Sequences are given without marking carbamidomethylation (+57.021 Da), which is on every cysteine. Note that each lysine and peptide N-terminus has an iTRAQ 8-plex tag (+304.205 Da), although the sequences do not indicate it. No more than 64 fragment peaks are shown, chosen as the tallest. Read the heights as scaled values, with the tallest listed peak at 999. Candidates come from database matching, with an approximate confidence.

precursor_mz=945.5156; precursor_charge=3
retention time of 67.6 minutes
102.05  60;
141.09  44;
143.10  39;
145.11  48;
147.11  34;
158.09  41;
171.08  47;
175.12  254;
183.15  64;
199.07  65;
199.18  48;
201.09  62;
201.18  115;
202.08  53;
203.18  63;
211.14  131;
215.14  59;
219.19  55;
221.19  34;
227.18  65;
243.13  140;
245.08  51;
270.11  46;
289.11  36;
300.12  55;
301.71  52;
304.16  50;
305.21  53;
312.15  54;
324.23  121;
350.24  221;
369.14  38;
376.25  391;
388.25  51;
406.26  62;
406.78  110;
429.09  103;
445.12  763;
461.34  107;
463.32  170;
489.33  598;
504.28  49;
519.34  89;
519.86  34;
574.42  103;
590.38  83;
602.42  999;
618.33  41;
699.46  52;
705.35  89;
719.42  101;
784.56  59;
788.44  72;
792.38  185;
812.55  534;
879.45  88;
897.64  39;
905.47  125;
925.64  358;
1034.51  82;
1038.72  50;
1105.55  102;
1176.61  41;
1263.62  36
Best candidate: ALLPLLLESSTESAAEISSNSLER
Confidence in the match: very high
PTMs: only the fixed ones | Theoretical neutral mass: 2833.5227 Da | Precursor error: +0.8 ppm | Cleavages seen: 17 of 23 | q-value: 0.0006 | Order taken from the database: E8-E12, S13-A14, S21-L22
Assigned peaks: 175.12 -> y1 +R | 304.16 -> y2 +E | 504.28 -> y4 +SL | 618.33 -> y5 +N | 705.35 -> y6 +S | 792.38 -> y7 +S | 905.47 -> y8 +I | 1034.51 -> y9 +E | 1105.55 -> y10 +A | 1263.62 -> y12 +SA | 376.25 -> b1 +A | 489.33 -> b2 +L | 602.42 -> b3 +L | 699.46 -> b4 +P | 812.55 -> b5 +L | 925.64 -> b6 +L | 1038.72 -> b7 +L | 158.09 -> y1-NH3 | 461.34 -> a2 | 574.42 -> a3 | 784.56 -> a5 | 897.64 -> a6 | 183.15 -> internal LP-CO | 199.18 -> internal LL-CO | 201.09 -> internal AE | 202.08 -> internal SN | 211.14 -> internal LP | 215.14 -> internal LE-CO | 227.18 -> internal LL | 243.13 -> internal LE | 289.11 -> internal SSN | 324.23 -> internal LLP | 102.05 -> immonium E | 305.21 -> whole tag

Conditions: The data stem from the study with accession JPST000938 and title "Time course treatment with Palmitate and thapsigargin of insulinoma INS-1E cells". The sample material stems from Rattus rattus. Experimental condition: material: INS-1E insulinoma cells; strain: INS-1E. Proteolysis: trypsin. Instrument used: LTQ Orbitrap Velos. Fragmentation used: HCD.